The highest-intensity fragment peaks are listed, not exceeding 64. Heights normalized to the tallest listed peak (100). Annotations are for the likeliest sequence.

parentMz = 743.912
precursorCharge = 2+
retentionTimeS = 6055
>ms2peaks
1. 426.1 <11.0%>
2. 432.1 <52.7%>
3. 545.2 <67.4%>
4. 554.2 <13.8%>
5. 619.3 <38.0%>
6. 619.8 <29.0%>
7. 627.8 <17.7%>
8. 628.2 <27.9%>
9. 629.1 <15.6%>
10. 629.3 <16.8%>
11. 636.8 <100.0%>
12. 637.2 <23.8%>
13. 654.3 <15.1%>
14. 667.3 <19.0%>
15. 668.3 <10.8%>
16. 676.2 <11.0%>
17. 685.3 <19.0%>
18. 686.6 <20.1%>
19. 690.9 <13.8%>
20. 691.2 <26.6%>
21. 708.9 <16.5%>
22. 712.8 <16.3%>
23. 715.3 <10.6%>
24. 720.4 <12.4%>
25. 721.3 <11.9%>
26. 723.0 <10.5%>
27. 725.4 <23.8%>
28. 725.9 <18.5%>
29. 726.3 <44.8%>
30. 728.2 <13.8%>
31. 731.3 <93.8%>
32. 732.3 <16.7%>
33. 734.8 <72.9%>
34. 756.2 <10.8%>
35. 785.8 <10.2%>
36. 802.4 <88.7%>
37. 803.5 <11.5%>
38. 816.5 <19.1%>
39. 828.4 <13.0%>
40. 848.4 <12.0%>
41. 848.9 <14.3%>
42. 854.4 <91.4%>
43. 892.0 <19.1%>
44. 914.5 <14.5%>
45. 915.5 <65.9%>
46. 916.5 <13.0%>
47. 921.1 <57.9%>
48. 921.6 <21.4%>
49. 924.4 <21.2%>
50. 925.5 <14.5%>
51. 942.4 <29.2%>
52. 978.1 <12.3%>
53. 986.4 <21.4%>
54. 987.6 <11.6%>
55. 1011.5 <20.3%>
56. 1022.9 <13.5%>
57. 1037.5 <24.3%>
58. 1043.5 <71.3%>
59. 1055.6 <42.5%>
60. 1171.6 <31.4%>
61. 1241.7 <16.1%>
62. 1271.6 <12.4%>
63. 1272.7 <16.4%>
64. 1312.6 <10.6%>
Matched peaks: y3 (432.1); y4 (545.2); y5 (731.3); y6 (802.4); y7 (915.5); y8 (986.4); y9 (1043.5); y10 (1171.6); y11 (1272.7); y11²⁺ (636.8); b7 (685.3); b8 (756.2); b9 (942.4); b10 (1055.6); b11 (1241.7); b12 (1312.6); b4-H2O (426.1); b6-H2O (554.2); b7-H2O (667.3); b9-H2O (924.4); b10-H2O (1037.5); precursor-H2O²⁺ (734.8); y5 M+1 (732.3); y6 M+1 (803.5); y7 M+1 (916.5); b9-H2O M+1 (925.5); y8 M+1 (987.6)
Peptide call: TLTQGALAWLWAR (0.99)
Modifications: none; Chemical formula: C70H107N19O17; Backbone bonds with an ion: 11 of 12; Measured neutral mass: 1485.809 Da; Order taken from the database: T1-L2

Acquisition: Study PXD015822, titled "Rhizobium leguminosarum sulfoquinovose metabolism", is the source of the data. Taxon: Rhizobium cf. leguminosarum. Sample details: material: whole cell lysate; treatment: sulfoquinovose. Enzyme used for proteolysis: trypsin. Data were collected with CID fragmentation on LTQ Orbitrap Elite. Fragment masses are of low resolution, good to about 0.5 m/z.